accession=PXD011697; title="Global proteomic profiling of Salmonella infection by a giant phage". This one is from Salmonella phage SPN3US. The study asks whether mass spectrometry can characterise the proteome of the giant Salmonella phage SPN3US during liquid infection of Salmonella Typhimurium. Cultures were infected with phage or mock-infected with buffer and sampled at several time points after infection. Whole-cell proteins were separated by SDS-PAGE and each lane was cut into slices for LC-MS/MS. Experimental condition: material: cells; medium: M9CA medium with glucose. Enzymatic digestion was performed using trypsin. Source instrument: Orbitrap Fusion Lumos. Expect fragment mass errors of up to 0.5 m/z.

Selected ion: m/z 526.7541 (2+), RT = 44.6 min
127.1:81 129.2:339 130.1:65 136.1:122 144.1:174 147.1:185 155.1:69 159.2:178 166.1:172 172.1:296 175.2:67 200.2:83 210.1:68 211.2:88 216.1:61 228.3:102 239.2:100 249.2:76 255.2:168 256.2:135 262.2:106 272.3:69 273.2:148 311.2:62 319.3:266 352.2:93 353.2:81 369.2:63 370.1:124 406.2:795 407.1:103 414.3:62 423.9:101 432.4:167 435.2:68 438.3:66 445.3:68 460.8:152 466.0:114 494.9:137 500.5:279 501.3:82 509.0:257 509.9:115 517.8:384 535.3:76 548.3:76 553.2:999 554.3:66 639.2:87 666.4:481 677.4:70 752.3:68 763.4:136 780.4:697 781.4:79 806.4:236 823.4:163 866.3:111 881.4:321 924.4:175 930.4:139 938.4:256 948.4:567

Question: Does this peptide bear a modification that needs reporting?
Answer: None.

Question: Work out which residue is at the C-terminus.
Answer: Lysine (K)

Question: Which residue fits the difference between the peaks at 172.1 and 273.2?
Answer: A gap of 101.1 fits threonine (T), residue mass 101.0.

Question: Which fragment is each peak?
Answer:
  147.1 y1
  262.2 y2
  319.3 y3
  406.2 y4
  553.2 y5
  666.4 y6
  780.4 y7
  881.4 y8
  938.4 y9
  172.1 b2
  273.2 b3
  129.2 y1-H2O
  535.3 y5-H2O
  155.1 b2-NH3
  255.2 b3-H2O
  369.2 b4-H2O
  370.1 b4-NH3
  144.1 a2
  763.4 y7-NH3 or a8
  517.8 precursor-H2O 2+
  407.1 y4 M+1
  554.3 y5 M+1
  781.4 y7 M+1

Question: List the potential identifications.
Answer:
1) NGTNLFSGDK | 0.99

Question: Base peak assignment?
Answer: The peak at m/z 553.2 is y5: the last 5 residues (FSGDK), charge 1+.

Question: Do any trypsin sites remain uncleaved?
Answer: Missed cleavages: none.

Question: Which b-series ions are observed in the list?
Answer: b2 and b3.

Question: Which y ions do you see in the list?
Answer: y1, y2, y3, y4, y5, y6, y7, y8 and y9.